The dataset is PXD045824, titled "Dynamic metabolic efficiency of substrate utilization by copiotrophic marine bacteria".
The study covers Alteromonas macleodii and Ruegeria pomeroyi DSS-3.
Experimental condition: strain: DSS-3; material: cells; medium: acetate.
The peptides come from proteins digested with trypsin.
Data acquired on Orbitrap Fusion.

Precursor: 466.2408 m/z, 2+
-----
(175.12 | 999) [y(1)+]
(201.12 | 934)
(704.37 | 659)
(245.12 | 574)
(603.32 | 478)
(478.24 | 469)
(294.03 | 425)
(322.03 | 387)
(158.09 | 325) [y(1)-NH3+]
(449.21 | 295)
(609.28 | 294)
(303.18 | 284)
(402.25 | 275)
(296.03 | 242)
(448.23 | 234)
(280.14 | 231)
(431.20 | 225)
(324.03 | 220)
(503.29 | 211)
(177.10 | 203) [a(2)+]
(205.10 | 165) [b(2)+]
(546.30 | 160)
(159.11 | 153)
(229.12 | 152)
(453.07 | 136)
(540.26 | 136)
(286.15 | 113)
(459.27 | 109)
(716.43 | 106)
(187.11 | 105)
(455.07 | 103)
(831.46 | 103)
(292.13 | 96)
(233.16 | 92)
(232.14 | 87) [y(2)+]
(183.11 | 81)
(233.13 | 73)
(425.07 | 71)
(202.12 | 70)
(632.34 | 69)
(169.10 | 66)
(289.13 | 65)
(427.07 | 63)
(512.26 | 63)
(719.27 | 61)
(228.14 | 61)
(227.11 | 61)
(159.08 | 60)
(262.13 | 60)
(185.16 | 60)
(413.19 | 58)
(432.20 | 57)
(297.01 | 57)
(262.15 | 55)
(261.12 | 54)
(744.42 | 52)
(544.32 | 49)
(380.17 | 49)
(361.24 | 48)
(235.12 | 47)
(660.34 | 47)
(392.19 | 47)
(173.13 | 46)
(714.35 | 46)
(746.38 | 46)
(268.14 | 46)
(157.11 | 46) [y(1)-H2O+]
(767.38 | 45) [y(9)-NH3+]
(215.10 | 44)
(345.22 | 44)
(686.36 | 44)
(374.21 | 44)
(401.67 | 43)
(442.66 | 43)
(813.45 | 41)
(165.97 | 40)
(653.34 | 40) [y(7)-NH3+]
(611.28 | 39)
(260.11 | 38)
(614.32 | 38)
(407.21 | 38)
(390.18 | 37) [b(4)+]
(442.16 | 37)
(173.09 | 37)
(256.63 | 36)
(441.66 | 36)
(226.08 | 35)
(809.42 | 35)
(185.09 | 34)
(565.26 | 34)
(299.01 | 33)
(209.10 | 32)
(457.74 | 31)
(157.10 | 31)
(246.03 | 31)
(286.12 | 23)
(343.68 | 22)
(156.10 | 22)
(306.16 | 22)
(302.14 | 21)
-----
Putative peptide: FGGQAAAPGR, low, 50%
Neutral mass: 930.467 Da
Likely co-fragmented peptide: DLTGSNLGR/2 at m/z 466.74, with 229.12 b(2)+, 345.22 y(3)+, 459.27 y(4)+, 546.30 y(5)+, 603.32 y(6)+, 704.37 y(7)+